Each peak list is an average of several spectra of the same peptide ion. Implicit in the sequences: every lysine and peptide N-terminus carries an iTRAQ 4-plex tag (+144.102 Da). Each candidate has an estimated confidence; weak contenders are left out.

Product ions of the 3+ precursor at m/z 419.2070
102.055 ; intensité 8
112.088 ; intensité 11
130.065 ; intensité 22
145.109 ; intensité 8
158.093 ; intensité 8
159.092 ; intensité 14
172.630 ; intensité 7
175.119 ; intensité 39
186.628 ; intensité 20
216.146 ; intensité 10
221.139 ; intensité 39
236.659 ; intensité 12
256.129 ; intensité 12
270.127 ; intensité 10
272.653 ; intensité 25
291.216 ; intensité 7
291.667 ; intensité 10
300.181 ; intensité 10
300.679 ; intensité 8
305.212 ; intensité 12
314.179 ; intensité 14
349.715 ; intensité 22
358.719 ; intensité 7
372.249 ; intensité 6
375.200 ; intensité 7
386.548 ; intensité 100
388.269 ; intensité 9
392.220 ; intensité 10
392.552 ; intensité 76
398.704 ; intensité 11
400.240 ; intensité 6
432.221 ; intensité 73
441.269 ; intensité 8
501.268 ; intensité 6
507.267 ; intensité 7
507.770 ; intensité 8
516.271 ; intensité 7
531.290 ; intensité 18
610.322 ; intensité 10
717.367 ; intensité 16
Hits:
1. ARS[Phospho]WVGAER (0.99)
Modified residues: phosphorylation on S3
Share of listed intensity explained: 59%
Bond coverage: 7 of 8
Protein match: UPF0696 protein C11orf68 homolog (Bles03, Q8VD62)
Protein positions: 34-42
Species: Mus musculus
Order not fixed by the main ion series: A7-E8
Ions assigned: {"E immonium": 102.055, "R-NH3 immonium": 112.088, "cleaved tag": 145.109, "y(1)-NH3": 158.093, "W immonium": 159.092, "y(1)": 175.119, "b(2) 2+": 186.628, "b(1)": 216.146, "b(3)-H3PO4 2+": 221.139, "b(3) 2+": 270.127, "b(4)-H3PO4 2+": 314.179, "b(2)": 372.249, "y(3)": 375.200, "parent-H3PO4 3+": 386.548, "b(6)-H3PO4 2+": 392.220, "y(4)": 432.221, "b(3)-H3PO4": 441.269, "y(5)": 531.290, "y(6)": 717.367}

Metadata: The sample was obtained from Mus musculus. The fragments were produced by HCD.